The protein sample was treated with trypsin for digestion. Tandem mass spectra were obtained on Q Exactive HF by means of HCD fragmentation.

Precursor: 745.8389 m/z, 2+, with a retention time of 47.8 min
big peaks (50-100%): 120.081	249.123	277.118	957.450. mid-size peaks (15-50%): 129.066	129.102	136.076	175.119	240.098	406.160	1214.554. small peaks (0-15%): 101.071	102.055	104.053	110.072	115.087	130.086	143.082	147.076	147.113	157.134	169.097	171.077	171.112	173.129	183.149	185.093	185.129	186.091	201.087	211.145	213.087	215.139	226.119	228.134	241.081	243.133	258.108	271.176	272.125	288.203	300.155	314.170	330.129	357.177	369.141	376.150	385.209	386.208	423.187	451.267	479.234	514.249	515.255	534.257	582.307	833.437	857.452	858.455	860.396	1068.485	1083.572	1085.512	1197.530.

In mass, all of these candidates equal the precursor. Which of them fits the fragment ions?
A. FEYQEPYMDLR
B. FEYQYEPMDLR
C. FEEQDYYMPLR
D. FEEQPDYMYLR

Option D.

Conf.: 99%
Ion assignments: 957.450 (y7+), 120.081 (imm. F), 249.123 (a2+), 277.118 (b2+), 136.076 (imm. Y), 175.119 (y1+), 240.098 (int. EQ-H2O), 1214.554 (y9+), 406.160 (b3+), 101.071 (imm. Q), 102.055 (imm. E), 288.203 (y2+), 582.307 (y4+), 258.108 (int. EQ), 226.119 (int. QP), 860.396 (y6+), 213.087 (int. PD), 451.267 (y3+), 1085.512 (y8+), 376.150 (int. PDY), 1068.485 (y8-NH3+), 534.257 (y8-H2O++), 479.234 (y7++), 185.093 (int. PD-CO), 104.053 (imm. M), 1197.530 (y9-NH3+), 271.176 (y2-NH3+)